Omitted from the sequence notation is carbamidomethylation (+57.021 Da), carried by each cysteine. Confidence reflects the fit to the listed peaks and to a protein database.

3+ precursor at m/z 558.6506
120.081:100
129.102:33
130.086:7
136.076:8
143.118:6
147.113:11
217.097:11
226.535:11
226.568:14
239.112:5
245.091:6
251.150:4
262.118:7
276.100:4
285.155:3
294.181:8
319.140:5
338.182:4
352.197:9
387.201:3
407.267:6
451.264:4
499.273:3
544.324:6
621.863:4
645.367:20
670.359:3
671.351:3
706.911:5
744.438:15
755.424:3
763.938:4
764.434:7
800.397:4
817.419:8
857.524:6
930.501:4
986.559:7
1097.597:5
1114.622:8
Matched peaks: 147.113 [y1], 294.181 [y2], 407.267 [y3], 544.324 [y4], 645.367 [y5], 744.438 [y6], 857.524 [y7], 986.559 [y8], 1114.622 [y9], 621.863 [y10^2], 706.911 [y12^2], 763.938 [y13^2], 262.118 [b2], 319.140 [b3], 817.419 [b7], 930.501 [b8], 129.102 [y1-H2O], 130.086 [y1-NH3], 1097.597 [y9-NH3], 245.091 [b2-NH3], 670.359 [b6-H2O], 671.351 [b6-NH3], 800.397 [b7-NH3], 239.112 [TH internal], 251.150 [HL internal], 285.155 [NGL internal], 338.182 [VTH internal], 352.197 [THL internal], 451.264 [LVTH internal], 120.081 [imm. F], 764.434 [y13^2 13C]
Hits:
1. FNGLKQELVTHLFK | confident
Chemical formula: C79H124N20O20; Error: -0.1 ppm; Matched intensity: 83%; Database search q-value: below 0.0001; Protein match: EF-hand domain-containing protein (Ferpe_1780, H9UE90); Organism: Fervidobacterium pennivorans; Measured neutral mass: 1672.930 Da; Stretches of unproven order: none

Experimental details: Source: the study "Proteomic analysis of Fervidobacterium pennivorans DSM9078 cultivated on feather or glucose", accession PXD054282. The sample comes from Fervidobacterium pennivorans DSM 9078. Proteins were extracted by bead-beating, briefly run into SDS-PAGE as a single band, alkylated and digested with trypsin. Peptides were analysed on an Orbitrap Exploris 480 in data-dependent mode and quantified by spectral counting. The sample: strain: DSM 9078; genome: CP003260. Digestion was done with trypsin. The peptides were measured on Orbitrap Exploris 480.